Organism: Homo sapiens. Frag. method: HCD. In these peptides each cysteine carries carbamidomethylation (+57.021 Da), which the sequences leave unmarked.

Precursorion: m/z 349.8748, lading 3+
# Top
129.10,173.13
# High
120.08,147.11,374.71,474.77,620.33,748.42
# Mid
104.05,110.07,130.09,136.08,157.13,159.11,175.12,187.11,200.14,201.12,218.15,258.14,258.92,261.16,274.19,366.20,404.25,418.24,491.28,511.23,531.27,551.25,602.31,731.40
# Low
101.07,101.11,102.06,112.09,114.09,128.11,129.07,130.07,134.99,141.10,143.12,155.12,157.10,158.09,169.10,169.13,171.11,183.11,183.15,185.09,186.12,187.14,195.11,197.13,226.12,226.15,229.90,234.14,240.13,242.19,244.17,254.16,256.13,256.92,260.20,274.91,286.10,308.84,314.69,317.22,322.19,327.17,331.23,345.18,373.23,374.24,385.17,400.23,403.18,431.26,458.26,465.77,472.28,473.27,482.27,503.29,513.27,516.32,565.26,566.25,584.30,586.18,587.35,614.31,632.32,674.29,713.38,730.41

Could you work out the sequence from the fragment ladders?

Converting the precursor at m/z 349.8748 (3+) to neutral mass gives 1046.603 Da.

y series, reading in from the C-terminus, initial value water plus a proton (19.018):
y1 147.11: +128.09 = K
y2 218.15: +71.04 = A
y3 317.22: +99.07 = V
y4 404.25: +87.03 = S
y5 491.28: +87.03 = S
y6 620.33: +129.05 = E
y7 748.42: +128.09 = K
Remaining mass between the last y ion and MH+: 299.19 = an unread stretch

b-ion series, N-terminus onward, starting at 1.007 (a proton):
b2 187.11: +186.10 = a mass that would fit S + V
b ion 731.40: +544.29 = an unread stretch
Beyond the last b ion, up to the whole peptide (MH+, less water): 298.20 = an unread stretch

From b 187.11, y 748.42 and the neutral mass: 113.09 = L/I

Result: {186.10}LKESSVAK, incomplete where a mass is shown. Leu and Ile weigh the same, so both are written L.

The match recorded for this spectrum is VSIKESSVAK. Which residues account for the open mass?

186.10: VS, 186.100 by calculation
Its calculated mass is 1046.597 Da, and the precursor gives 1046.603.

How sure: 0.99
Matched peaks: 147.11 [y1]; 218.15 [y2]; 317.22 [y3]; 159.11 [y3++]; 404.25 [y4]; 491.28 [y5]; 620.33 [y6]; 748.42 [y7]; 374.71 [y7++]; 431.26 [y8++]; 474.77 [y9++]; 187.11 [b2]; 731.40 [b7]; 366.20 [b7++]; 129.10 [y1-H2O]; 130.09 [y1-NH3]; 200.14 [y2-H2O]; 201.12 [y2-NH3]; 473.27 [y5-H2O]; 602.31 [y6-H2O]; 730.41 [y7-H2O]; 465.77 [y9-H2O++]; 169.10 [b2-H2O]; 713.38 [b7-H2O]; 143.12 [int(VA-CO)]; 171.11 [int(VA)]; 240.13 [int(KE-H2O)]; 242.19 [int(IK)]; 258.14 [int(KE)]; 327.17 [int(KES-H2O)]; 345.18 [int(KES)]; 403.18 [int(ESSV)]; 458.26 [int(SIKE)]; 101.11 [K immonium]; 102.06 [E immonium]